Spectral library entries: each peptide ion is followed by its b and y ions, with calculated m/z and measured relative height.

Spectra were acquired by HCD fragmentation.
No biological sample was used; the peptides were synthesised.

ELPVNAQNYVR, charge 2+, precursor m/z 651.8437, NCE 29
175.119	0.06 "y1"
243.134	0.07 "b2"
274.187	0.03 "y2"
340.187	0.02 "b3"
375.698	0.01 "y6++"
432.720	0.01 "y7++"
437.251	0.03 "y3"
439.255	0.01 "b4"
482.254	0.01 "y8++"
530.780	1.00 "y9++"
551.294	0.08 "y4"
553.298	0.01 "b5"
587.322	0.02 "y10++"
679.352	0.13 "y5"
750.389	0.18 "y6"
864.432	0.60 "y7"
963.501	0.14 "y8"
1060.553	0.32 "y9"

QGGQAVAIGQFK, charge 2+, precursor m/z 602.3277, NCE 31
147.113	0.19 "y1"
186.087	0.23 "b2"
243.109	0.27 "b3"
294.181	0.22 "y2"
371.167	0.06 "b4"
422.240	0.03 "y3"
442.204	0.05 "b5"
479.261	0.54 "y4"
541.273	0.03 "b6"
592.345	0.32 "y5"
663.382	1.00 "y6"
762.451	0.51 "y7"
833.488	0.41 "y8"
961.547	0.04 "y9"
1018.568	0.15 "y10"
1075.589	0.14 "y11"

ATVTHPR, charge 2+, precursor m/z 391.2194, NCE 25
173.092	0.45 "b2"
175.119	0.34 "y1"
255.637	0.13 "b5++"
255.643	0.13 "y4++"
272.172	0.43 "y2"
305.177	0.20 "y5++"
355.701	0.14 "y6++"
373.208	0.18 "b4"
409.231	0.42 "y3"
510.267	1.00 "b5"
510.278	1.00 "y4"
609.347	0.96 "y5"

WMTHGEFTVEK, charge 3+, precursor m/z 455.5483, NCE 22
147.113	0.15 "y1"
276.155	0.07 "y2"
278.620	0.01 "b4++"
307.131	0.01 "b5++"
312.174	0.01 "y5++"
318.127	0.03 "b2"
371.652	0.01 "b6++"
375.224	0.05 "y3"
473.735	0.24 "y8++"
476.271	0.10 "y4"
524.259	0.48 "y9++"
589.779	1.00 "y10++"
609.766	0.05 "b10++"
623.340	0.12 "y5"
742.298	0.01 "b6"
752.383	0.04 "y6"
809.404	0.18 "y7"
946.463	0.03 "y8"

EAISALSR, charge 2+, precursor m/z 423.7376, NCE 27
175.119	0.04 "y1"
201.087	0.18 "b2"
223.640	0.01 "y4++"
262.151	0.13 "y2"
267.156	0.03 "y5++"
314.171	0.02 "b3"
323.698	0.04 "y6++"
375.235	0.26 "y3"
401.203	0.01 "b4"
446.272	0.31 "y4"
472.240	0.01 "b5"
533.304	1.00 "y5"
646.388	0.20 "y6"
717.425	0.02 "y7"

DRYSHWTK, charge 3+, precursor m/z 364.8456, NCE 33
147.113	0.84 "y1"
248.160	0.42 "y2"
272.135	0.43 "b2"
330.148	0.27 "b5++"
411.201	0.10 "y6++"
423.188	0.12 "b6++"
434.240	0.22 "y3"
435.199	0.17 "b3"
522.231	0.66 "b4"
658.331	0.06 "y5"
659.290	1.00 "b5"

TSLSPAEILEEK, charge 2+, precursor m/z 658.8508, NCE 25
147.113	0.01 "y1"
189.087	0.25 "b2"
276.155	0.04 "y2"
302.171	0.13 "b3"
389.203	0.34 "b4"
405.198	0.04 "y3"
416.227	0.01 "y7++"
464.753	0.40 "y8++"
486.256	0.01 "b5"
508.269	0.14 "y9++"
518.282	0.06 "y4"
557.293	0.01 "b6"
564.811	0.05 "y10++"
608.327	0.01 "y11++"
631.366	0.05 "y5"
686.336	0.01 "b7"
760.409	0.03 "y6"
799.420	0.01 "b8"
831.446	0.05 "y7"
912.504	0.01 "b9"
928.499	1.00 "y8"
1015.531	0.51 "y9"
1041.546	0.01 "b10"
1128.615	0.18 "y10"
1170.589	0.01 "b11"
1215.647	0.02 "y11"

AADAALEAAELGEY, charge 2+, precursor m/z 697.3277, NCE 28
143.081	0.07 "b2"
182.081	1.00 "y1"
258.108	0.12 "b3"
311.124	0.08 "y2"
329.146	0.09 "b4"
368.145	0.07 "y3"
400.183	0.14 "b5"
481.229	0.09 "y4"
513.267	0.11 "b6"
642.309	0.14 "b7"
681.309	0.04 "y6"
713.346	0.10 "b8"
784.384	0.09 "b9"
913.426	0.14 "b10"
994.473	0.15 "y9"
1026.510	0.05 "b11"
1083.532	0.08 "b12"

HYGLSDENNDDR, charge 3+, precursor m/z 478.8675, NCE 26
175.119	0.28 "y1"
260.112	0.04 "y4++"
279.637	0.02 "b5++"
290.146	0.56 "y2"
301.130	0.35 "b2"
317.133	0.09 "y5++"
358.151	0.51 "b3"
381.654	0.02 "y6++"
401.672	0.02 "b7++"
405.173	0.56 "y3"
439.168	0.02 "y7++"
458.693	0.01 "b8++"
471.235	0.98 "b4"
482.684	0.02 "y8++"
515.715	0.02 "b9++"
519.216	0.73 "y4"
558.267	0.36 "b5"
633.259	0.86 "y5"
673.294	1.00 "b6"
762.301	0.13 "y6"
802.337	0.36 "b7"
877.328	0.05 "y7"
916.380	0.10 "b8"
964.360	0.02 "y8"

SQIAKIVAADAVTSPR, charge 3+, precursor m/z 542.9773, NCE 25
175.119	0.01 "y1"
216.098	0.32 "b2"
230.629	0.02 "y4++"
272.172	0.05 "y2"
280.164	0.05 "y5++"
315.682	0.01 "y6++"
329.182	0.09 "b3"
359.204	0.20 "y3"
370.737	0.01 "b7++"
373.196	0.02 "y7++"
400.219	0.04 "b4"
406.255	0.05 "b8++"
408.714	0.01 "y8++"
441.774	0.03 "b9++"
444.233	0.01 "y9++"
460.251	1.00 "y4"
499.287	0.32 "b10++"
528.314	0.02 "b5"
534.806	0.24 "b11++"
559.320	0.44 "y5"
584.340	0.03 "b12++"
614.356	0.04 "y12++"
630.357	0.20 "y6"
634.864	0.05 "b13++"
641.398	0.08 "b6"
649.875	0.14 "y13++"
706.417	0.28 "y14++"
740.466	0.10 "b7"
745.384	0.23 "y7"
811.504	0.11 "b8"
816.421	0.08 "y8"
882.541	0.06 "b9"
887.458	0.09 "y9"
986.527	0.03 "y10"
997.568	0.10 "b10"
1068.605	0.20 "b11"
1099.611	0.02 "y11"

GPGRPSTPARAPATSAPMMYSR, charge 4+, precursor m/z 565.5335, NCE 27
155.081	0.02 "b2"
175.119	0.04 "y1"
327.172	0.06 "b7++"
392.678	0.76 "y6++"
425.214	0.12 "y3"
428.196	0.03 "y7++"
536.266	0.02 "y15+++"
552.289	0.02 "b6"
556.255	0.35 "y4"
608.831	0.08 "b13++"
653.337	0.03 "b7"
659.355	0.14 "b14++"
666.661	0.02 "b20+++"
687.295	0.14 "y5"
702.351	0.16 "y20+++"
702.871	0.37 "b15++"
734.702	0.02 "y21+++"
738.389	1.00 "b16++"
784.348	0.60 "y6"
803.895	0.18 "y15++"
852.436	0.08 "b18++"
855.385	0.04 "y7"

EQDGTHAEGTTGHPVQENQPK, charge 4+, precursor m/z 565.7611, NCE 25
244.166	0.03 "y2"
258.108	0.03 "b2"
445.893	0.02 "y12+++"
470.248	0.14 "y8++"
486.267	0.01 "y4"
507.915	0.03 "y14+++"
567.289	0.05 "y10++"
577.280	0.14 "y16+++"
610.962	0.11 "y17+++"
615.310	0.01 "y5"
617.812	0.18 "y11++"
629.970	0.53 "y18+++"
661.274	0.02 "b13++"
668.312	1.00 "y19+++"
696.847	0.20 "y13++"
705.310	0.06 "b20+++"
710.998	0.02 "y20+++"
743.368	0.03 "y6"
761.368	0.09 "y14++"
796.887	0.03 "y15++"
939.489	0.06 "y8"